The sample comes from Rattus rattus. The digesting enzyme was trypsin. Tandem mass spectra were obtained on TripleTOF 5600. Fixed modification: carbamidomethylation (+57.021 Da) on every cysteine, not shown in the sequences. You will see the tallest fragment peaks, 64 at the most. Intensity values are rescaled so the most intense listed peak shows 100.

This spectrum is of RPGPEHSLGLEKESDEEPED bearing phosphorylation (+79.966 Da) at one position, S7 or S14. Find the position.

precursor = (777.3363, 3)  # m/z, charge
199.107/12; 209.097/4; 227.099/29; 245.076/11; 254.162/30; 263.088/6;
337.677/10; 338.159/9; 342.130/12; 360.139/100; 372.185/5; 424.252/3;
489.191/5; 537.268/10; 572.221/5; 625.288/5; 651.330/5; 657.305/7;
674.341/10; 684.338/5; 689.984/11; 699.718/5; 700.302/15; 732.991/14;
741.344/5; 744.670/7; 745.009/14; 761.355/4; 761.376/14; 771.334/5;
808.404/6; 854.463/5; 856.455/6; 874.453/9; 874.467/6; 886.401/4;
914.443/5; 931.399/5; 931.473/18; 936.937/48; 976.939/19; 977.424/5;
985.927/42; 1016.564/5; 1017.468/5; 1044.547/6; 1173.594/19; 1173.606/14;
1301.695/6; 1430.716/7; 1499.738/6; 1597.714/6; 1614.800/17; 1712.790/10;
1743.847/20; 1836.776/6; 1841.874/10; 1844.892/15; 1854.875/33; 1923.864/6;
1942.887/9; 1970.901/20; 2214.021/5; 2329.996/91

What is seen for b7 at 761.376, b9 at 931.473 and b11 at 1173.606 fits S14 and does not fit S7. Site assignment: S14 (RPGPEHSLGLEKES[+79.9663]DEEPED).

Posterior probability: 99%
Ion assignments: y3 360.139 | p 2329.996 | b17-H3PO4^2 936.937 | b17^2 985.927 | b2 254.162 | b16-H3PO4 1743.847 | b17-H2O^2 976.939 | b9 931.473 | b15-H3PO4 1614.800 | p-H3PO4^3 isotope 745.009 | b11 1173.606 | b7 761.376 | y3-H2O 342.130 | y2-H2O 245.076 | b15 1712.790 | b6^2 337.677 | b5 537.268 | b6 674.341 | b8 874.453 | p-H3PO4^3 744.670 | b13 1430.716 | b6-NH3 657.305 | b14-H3PO4 1499.738 | y2 263.088 | b8-H2O 856.455 | b10 1044.547 | b14 1597.714 | b12 1301.695 | b7-H2O^2 372.185 | p-H2O^3 771.334 | b9-NH3 914.443 | b17-NH3^2 977.424 | y4 489.191 | a10 1016.564